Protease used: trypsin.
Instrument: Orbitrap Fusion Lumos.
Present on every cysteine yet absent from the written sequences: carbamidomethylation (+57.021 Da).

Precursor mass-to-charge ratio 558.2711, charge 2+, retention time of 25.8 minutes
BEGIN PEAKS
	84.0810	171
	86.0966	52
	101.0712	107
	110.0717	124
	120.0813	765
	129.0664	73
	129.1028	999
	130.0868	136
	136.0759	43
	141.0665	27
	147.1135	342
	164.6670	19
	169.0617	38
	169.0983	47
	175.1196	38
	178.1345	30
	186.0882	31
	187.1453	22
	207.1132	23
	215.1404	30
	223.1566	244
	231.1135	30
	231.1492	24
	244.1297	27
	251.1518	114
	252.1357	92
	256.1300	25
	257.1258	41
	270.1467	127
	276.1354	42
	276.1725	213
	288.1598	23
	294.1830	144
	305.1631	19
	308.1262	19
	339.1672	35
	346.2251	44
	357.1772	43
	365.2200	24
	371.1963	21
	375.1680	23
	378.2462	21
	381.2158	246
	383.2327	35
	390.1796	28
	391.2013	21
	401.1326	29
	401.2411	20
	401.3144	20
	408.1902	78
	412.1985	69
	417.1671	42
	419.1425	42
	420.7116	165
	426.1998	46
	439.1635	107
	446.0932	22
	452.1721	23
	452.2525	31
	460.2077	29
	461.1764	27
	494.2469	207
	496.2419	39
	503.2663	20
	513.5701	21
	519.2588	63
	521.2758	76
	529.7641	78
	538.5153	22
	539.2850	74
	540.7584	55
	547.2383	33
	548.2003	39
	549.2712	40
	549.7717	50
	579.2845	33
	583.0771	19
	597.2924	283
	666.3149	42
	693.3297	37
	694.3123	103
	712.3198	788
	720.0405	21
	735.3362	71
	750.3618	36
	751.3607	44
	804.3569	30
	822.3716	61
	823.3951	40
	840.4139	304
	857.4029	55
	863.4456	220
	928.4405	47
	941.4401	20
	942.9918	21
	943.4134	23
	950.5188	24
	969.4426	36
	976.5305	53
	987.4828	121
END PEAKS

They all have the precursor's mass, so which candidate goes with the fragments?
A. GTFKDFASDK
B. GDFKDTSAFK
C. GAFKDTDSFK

Option C: GAFKDTDSFK.

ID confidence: 0.99
Fragment matches: 84.0810 -> Imm-K-NH3, 101.0712 -> a2, 120.0813 -> Imm-F, 129.0664 -> b2, 129.1028 -> y1-H2O, 130.0868 -> y1-NH3, 147.1135 -> y1, 244.1297 -> internal KD, 276.1354 -> b3, 276.1725 -> y2-H2O, 294.1830 -> y2, 381.2158 -> y3, 391.2013 -> internal FKD, 412.1985 -> y7-NH3^2, 419.1425 -> internal DTDS, 420.7116 -> y7^2, 460.2077 -> internal KDTD, 494.2469 -> y8^2, 496.2419 -> y4, 519.2588 -> b5, 529.7641 -> y9^2, 549.2712 -> precursor-H2O^2, 549.7717 -> precursor-H2O^2 M+1, 579.2845 -> y5-H2O, 597.2924 -> y5, 694.3123 -> y6-H2O, 712.3198 -> y6, 735.3362 -> b7, 804.3569 -> b8-H2O, 822.3716 -> b8, 823.3951 -> y7-NH3, 840.4139 -> y7, 941.4401 -> a9, 969.4426 -> b9, 987.4828 -> y8